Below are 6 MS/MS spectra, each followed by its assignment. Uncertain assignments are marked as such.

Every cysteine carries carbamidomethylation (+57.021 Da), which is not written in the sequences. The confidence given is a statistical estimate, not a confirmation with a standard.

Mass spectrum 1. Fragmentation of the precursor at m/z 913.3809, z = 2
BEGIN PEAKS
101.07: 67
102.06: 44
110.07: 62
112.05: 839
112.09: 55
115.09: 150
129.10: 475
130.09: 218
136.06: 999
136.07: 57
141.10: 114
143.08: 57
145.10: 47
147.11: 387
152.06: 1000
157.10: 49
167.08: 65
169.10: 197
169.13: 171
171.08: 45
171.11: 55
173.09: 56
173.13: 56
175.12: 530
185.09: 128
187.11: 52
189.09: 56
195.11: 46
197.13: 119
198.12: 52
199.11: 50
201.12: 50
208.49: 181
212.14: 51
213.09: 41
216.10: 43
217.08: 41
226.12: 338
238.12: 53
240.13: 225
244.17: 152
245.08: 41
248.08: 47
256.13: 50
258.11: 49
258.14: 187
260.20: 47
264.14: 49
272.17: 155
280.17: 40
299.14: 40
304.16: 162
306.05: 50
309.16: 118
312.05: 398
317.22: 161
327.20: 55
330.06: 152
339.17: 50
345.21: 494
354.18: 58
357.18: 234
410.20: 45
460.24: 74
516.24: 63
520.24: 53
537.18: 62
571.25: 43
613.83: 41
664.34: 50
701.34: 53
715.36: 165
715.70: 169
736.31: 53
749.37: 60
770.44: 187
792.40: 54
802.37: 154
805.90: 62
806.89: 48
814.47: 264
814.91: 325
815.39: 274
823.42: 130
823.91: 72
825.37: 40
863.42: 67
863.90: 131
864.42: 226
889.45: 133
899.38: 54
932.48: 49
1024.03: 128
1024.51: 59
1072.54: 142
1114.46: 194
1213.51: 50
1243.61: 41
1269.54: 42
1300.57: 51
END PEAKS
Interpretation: TSS(+79.97)VASVSQYSETEDR
Est. probability: 70%
Runners-up: TSSVAS(+79.97)VSQYSETEDR, 10%
Fragment ions (best match):
* 101.07 = imm Q
* 102.06 = imm E
* 112.09 = imm R-NH3
* 136.07 = imm Y
* 171.08 = b2-H2O+
* 175.12 = y1+
* 189.09 = b2+
* 258.11 = b3-H3PO4+
* 357.18 = b4-H3PO4+
* 520.24 = y4+
* 701.34 = b8-H3PO4+
* 736.31 = y6+
* 899.38 = y7+
* 1114.46 = y9+
* 1300.57 = y11+

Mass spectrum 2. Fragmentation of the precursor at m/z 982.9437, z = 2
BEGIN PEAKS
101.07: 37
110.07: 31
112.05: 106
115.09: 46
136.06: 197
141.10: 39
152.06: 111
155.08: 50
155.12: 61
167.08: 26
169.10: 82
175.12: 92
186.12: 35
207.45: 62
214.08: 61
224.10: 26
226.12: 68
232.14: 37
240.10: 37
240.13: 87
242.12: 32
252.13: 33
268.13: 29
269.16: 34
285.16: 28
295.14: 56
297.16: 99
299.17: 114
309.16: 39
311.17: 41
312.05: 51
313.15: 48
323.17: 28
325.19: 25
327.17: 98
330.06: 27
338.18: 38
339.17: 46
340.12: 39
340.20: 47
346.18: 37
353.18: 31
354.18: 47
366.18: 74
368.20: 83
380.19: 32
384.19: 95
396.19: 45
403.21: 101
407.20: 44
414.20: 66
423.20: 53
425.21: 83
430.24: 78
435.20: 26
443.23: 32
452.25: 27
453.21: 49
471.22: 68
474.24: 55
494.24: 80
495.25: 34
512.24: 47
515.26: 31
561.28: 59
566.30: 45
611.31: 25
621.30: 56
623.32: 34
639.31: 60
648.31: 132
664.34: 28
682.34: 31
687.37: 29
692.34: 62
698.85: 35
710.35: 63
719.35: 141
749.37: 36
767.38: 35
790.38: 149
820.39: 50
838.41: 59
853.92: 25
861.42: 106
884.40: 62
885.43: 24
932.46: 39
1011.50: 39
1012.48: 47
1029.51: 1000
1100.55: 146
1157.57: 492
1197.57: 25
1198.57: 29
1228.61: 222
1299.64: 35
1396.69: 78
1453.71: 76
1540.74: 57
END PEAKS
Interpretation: SGS(+79.97)ISGPAAGAPAAAASSAGGGGR
Est. probability: 60%
Runners-up: S(+79.97)GSISGPAAGAPAAAASSAGGGGR, 35%
Fragment ions (best match):
* 141.10 = internal PA-CO
* 155.08 = internal GP
* 169.10 = internal PA
* 175.12 = y1+
* 214.08 = b3-H3PO4+
* 224.10 = internal SGP-H2O
* 226.12 = internal GPA
* 232.14 = y2+
* 240.13 = internal PAA
* 242.12 = internal SGP
* 285.16 = internal AAAA
* 297.16 = internal GPAA
* 311.17 = internal APAA
* 313.15 = internal SGPA
* 327.17 = b4-H3PO4+
* 346.18 = y4+
* 368.20 = internal PAAGA
* 403.21 = y5+
* 414.20 = b5-H3PO4+
* 471.22 = b6-H3PO4+
* 474.24 = y6+
* 515.26 = y13++
* 561.28 = y7+
* 639.31 = b8-H3PO4+
* 648.31 = y8+
* 698.85 = y18++
* 710.35 = b9-H3PO4+
* 719.35 = y9+
* 767.38 = b10-H3PO4+
* 790.38 = y10+
* 838.41 = b11-H3PO4+
* 861.42 = y11+
* 932.46 = y12+
* 1011.50 = y13-H2O+
* 1012.48 = y13-NH3+
* 1029.51 = y13+
* 1100.55 = y14+
* 1157.57 = y15+
* 1228.61 = y16+
* 1299.64 = y17+
* 1396.69 = y18+
* 1453.71 = y19+
* 1540.74 = y20+

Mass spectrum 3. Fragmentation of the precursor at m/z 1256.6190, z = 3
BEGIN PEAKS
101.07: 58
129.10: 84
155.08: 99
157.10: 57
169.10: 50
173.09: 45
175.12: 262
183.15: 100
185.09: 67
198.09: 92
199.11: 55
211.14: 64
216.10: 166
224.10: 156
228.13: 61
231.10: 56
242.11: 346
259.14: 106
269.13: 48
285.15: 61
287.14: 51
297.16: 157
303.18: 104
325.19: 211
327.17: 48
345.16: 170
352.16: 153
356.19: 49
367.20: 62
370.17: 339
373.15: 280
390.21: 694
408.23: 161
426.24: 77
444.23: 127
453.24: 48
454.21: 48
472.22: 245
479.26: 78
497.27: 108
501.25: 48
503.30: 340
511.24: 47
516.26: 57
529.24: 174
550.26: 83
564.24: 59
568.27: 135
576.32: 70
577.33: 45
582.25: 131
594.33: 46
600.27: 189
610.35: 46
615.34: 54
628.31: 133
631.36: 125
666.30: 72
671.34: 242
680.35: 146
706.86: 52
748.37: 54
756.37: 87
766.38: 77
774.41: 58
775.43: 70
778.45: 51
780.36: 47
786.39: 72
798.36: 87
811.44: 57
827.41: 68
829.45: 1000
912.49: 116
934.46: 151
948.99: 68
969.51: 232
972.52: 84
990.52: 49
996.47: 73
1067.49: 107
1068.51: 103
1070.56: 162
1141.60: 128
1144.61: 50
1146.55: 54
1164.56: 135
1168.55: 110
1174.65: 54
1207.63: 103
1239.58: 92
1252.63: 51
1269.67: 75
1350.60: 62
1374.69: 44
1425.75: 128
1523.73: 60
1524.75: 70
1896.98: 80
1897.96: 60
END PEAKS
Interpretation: TEPGSQPTPTPAPINTAIPSGMVGVQATGT(+79.97)PTQISQR
Est. probability: 99%
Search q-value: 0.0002
Fragment ions:
* 101.07 = imm Q
* 129.10 = internal VG-CO
* 155.08 = internal PG
* 157.10 = internal VG
* 169.10 = internal PA
* 173.09 = internal TA
* 175.12 = y1+
* 183.15 = internal PI-CO
* 185.09 = internal PS
* 198.09 = internal SQ-H2O
* 199.11 = internal PT
* 211.14 = internal PI
* 216.10 = internal SQ
* 224.10 = internal PGS-H2O
* 228.13 = internal IN
* 231.10 = b2+
* 242.11 = internal PGS
* 269.13 = internal NTA-H2O
* 285.15 = internal GVQ
* 287.14 = internal NTA
* 303.18 = y2+
* 325.19 = internal PIN
* 327.17 = internal QPT
* 345.16 = internal GMVG
* 356.19 = internal GVQA
* 367.20 = internal PTPA
* 370.17 = internal PGSQ
* 373.15 = internal PSGM
* 390.21 = y3+
* 426.24 = internal PINT
* 472.22 = internal PSGMV
* 497.27 = internal PINTA
* 503.30 = y4+
* 529.24 = internal PSGMVG
* 568.27 = internal PGSQPT
* 582.25 = b6-H2O+
* 594.33 = internal PAPINT
* 600.27 = b6+
* 631.36 = y5+
* 780.36 = b8-H2O+
* 798.36 = b8+
* 811.44 = y7-H2O+
* 829.45 = y7+
* 912.49 = y8-H3PO4+
* 948.99 = y19-H3PO4++
* 969.51 = y9-H3PO4+
* 996.47 = b10+
* 1067.49 = y9+
* 1070.56 = y10-H3PO4+
* 1141.60 = y11-H3PO4+
* 1146.55 = b12-H2O+
* 1164.56 = b12+
* 1168.55 = y10+
* 1239.58 = y11+
* 1269.67 = y12-H3PO4+
* 1350.60 = y12-NH3+
* 1374.69 = b14+
* 1425.75 = y14-H3PO4+
* 1523.73 = y14+
* 1896.98 = y19-H3PO4+

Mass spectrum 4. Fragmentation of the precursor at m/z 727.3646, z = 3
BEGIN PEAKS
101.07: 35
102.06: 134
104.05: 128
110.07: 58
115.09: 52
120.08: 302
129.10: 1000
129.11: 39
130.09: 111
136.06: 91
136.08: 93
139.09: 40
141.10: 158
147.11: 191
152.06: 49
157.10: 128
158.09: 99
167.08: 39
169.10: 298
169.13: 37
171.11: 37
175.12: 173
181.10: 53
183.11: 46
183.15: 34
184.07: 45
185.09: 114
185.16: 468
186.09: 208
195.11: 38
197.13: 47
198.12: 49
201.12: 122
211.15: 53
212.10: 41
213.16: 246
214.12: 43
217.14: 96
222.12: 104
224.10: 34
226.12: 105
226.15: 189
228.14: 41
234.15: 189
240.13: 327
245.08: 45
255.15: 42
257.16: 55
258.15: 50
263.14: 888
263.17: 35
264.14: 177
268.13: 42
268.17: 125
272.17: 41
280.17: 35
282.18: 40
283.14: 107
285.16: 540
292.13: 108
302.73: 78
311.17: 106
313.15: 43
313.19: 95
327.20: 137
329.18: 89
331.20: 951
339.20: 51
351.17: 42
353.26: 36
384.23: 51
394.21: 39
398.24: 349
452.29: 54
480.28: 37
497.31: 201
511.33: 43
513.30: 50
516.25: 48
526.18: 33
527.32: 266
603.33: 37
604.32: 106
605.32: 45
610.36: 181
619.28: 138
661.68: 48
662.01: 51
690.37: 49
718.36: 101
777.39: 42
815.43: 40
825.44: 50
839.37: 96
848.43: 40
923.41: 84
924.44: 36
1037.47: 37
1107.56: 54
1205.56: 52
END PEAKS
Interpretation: IVNAVLPAVGGS(+79.97)VTNT(+79.97)PVPSK
Est. probability: 85%
Runners-up: IVNAVLPAVGGS(+79.97)VT(+79.97)NTPVPSK, 10%
Fragment ions (best match):
* 129.10 = y1-H2O+
* 130.09 = y1-NH3+
* 147.11 = y1+
* 157.10 = y3-H2O++
* 185.16 = a2+
* 213.16 = b2+
* 214.12 = internal VGG
* 228.14 = internal AVG
* 234.15 = y2+
* 268.17 = internal PAV
* 282.18 = internal LPA
* 285.16 = internal VNA
* 313.19 = y3-H2O+
* 327.20 = b3+
* 331.20 = y3+
* 384.23 = internal VNAV
* 398.24 = b4+
* 480.28 = b5-NH3+
* 497.31 = b5+
* 527.32 = y5+
* 610.36 = y6-H3PO4+
* 825.44 = y8-H3PO4+
* 923.41 = y8+
* 1205.56 = y12-H3PO4+

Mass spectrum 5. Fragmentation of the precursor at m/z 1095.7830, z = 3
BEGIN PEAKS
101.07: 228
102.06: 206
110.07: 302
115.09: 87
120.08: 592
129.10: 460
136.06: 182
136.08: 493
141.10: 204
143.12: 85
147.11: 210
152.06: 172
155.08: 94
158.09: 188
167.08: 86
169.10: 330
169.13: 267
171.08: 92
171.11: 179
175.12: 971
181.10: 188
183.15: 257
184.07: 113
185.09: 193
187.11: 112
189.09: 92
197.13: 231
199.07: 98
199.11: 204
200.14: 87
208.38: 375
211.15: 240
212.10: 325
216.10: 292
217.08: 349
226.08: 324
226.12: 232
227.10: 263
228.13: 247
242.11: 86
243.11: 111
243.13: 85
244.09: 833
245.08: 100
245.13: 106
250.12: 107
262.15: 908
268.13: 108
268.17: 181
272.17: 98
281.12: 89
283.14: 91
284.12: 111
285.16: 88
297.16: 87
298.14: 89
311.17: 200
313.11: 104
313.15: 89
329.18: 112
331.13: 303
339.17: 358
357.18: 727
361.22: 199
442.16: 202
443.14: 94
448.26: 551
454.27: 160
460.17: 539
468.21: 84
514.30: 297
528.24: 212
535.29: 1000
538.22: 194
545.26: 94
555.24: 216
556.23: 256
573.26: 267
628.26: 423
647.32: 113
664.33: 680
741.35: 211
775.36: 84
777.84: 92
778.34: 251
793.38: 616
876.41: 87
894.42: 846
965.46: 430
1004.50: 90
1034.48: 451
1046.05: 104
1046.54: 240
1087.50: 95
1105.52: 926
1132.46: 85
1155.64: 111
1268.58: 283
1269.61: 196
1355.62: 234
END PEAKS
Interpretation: SENELMSVLNGADEDNNSYAS(+79.97)ATEESSVSR
Est. probability: 99%
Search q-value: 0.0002
Fragment ions:
* 102.06 = imm E
* 136.08 = imm Y
* 158.09 = y1-NH3+
* 169.10 = internal SV-H2O
* 175.12 = y1+
* 187.11 = internal SV
* 189.09 = a2+
* 199.07 = b2-H2O+
* 200.14 = internal LN-CO
* 216.10 = internal EN-CO
* 217.08 = b2+
* 226.08 = internal EN-H2O
* 228.13 = internal LN
* 243.11 = internal NGA
* 243.13 = internal EL
* 244.09 = internal EN
* 245.08 = internal DE
* 245.13 = y2-NH3+
* 262.15 = y2+
* 285.16 = internal LNG
* 313.11 = b3-H2O+
* 331.13 = b3+
* 339.17 = internal NEL-H2O
* 357.18 = internal NEL
* 361.22 = y3+
* 442.16 = b4-H2O+
* 443.14 = b4-NH3+
* 448.26 = y4+
* 460.17 = b4+
* 535.29 = y5+
* 545.26 = a5+
* 555.24 = b5-H2O+
* 556.23 = b5-NH3+
* 573.26 = b5+
* 664.33 = y6+
* 775.36 = y7-H2O+
* 793.38 = y7+
* 876.41 = y8-H2O+
* 894.42 = y8+
* 965.46 = y9+
* 1034.48 = y10-H3PO4+
* 1105.52 = y11-H3PO4+
* 1132.46 = y10+
* 1268.58 = y12-H3PO4+
* 1355.62 = y13-H3PO4+

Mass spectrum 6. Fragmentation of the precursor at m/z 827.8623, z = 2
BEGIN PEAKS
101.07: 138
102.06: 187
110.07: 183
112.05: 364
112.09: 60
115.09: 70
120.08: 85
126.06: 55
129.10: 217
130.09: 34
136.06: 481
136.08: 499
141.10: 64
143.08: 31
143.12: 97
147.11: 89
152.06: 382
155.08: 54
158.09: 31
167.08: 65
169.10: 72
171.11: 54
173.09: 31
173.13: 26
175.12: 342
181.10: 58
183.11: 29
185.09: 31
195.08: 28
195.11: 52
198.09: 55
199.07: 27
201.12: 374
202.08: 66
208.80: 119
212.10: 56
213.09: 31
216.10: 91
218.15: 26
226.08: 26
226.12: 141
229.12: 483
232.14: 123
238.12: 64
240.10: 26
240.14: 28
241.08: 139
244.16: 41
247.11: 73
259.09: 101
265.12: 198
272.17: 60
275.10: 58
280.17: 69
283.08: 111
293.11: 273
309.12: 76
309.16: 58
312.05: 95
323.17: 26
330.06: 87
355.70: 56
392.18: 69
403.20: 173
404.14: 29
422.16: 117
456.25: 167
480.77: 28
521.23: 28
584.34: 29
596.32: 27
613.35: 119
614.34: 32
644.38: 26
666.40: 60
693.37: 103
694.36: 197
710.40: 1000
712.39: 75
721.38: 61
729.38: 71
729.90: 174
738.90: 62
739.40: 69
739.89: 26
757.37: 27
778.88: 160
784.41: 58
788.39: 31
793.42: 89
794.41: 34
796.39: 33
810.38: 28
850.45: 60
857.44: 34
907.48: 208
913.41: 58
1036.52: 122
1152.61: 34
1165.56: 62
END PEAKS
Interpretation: VEYEEGGT(+79.97)PPLGNGR
Est. probability: 99%
Fragment ions:
* 102.06 = imm E
* 112.09 = imm R-NH3
* 136.08 = imm Y
* 158.09 = y1-NH3+
* 175.12 = y1+
* 201.12 = a2+
* 229.12 = b2+
* 232.14 = y2+
* 355.70 = y7++
* 392.18 = b3+
* 403.20 = y4+
* 404.14 = internal EYE-H2O
* 422.16 = internal EYE
* 521.23 = b4+
* 596.32 = y6-NH3+
* 613.35 = y6+
* 693.37 = y7-NH3+
* 710.40 = y7+
* 778.88 = parent-H3PO4++
* 793.42 = y8-H3PO4+
* 850.45 = y9-H3PO4+
* 907.48 = y10-H3PO4+
* 1036.52 = y11-H3PO4+
* 1165.56 = y12-H3PO4+

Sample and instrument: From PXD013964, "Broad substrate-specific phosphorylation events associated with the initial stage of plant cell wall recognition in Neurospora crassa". The biological source of the sample is Neurospora crassa. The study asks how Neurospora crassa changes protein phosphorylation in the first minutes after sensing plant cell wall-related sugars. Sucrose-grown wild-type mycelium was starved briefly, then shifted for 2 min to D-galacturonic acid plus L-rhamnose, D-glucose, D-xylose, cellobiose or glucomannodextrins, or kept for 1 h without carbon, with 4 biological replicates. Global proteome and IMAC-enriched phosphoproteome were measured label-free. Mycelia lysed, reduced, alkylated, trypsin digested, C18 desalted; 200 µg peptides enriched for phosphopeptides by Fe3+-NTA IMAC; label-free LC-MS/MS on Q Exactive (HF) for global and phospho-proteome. The protease here was trypsin.